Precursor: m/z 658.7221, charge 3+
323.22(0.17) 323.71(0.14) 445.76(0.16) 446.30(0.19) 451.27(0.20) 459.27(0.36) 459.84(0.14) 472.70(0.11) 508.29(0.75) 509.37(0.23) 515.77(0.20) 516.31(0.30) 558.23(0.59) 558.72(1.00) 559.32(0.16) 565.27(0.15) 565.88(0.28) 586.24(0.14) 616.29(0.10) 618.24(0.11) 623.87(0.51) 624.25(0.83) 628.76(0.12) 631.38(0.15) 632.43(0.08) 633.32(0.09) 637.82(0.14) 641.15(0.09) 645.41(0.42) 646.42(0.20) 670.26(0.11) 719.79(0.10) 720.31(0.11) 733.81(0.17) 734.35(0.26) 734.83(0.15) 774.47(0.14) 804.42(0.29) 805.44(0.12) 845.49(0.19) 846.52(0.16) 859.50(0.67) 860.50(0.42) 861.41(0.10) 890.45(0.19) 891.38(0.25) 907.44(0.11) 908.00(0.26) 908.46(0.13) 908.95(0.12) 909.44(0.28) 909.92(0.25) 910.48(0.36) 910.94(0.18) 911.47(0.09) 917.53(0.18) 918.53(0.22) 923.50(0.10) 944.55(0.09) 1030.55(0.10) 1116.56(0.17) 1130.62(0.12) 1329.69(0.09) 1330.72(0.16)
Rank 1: (+304.21)-DAIAELIVAEHGK(+304.21)
How sure: confident
PTMs: a TMTpro tag on the N-terminus and a TMTpro tag on K13; Explained intensity: 31%; Cleavages seen: 8 of 12; Taxon: Streptomyces formicae
Labelled peaks:
y1: 451.27
y2: 508.29
y3: 645.41
y3 2+: 323.22
y4: 774.47
y5: 845.49
y6: 944.55
y6 2+: 472.70
b5: 804.42
b6: 917.53
b6 2+: 459.27
b7: 1030.55
b7 2+: 516.31
b8 2+: 565.27
b10: 1329.69
b11 2+: 734.35
b3-H2O or y8 2+: 586.24
y2 iso1: 509.37
y3 iso1: 646.42
b5 iso1: 805.44

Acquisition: Organism(s): Streptomyces formicae. Sample conditions: material: whole-cell biomass; medium: SFM agar; time: 5 days growth. Proteins were cut into peptides with trypsin. Run on Orbitrap Eclipse, fragmented with CID. Fragment tolerance: 0.5 m/z.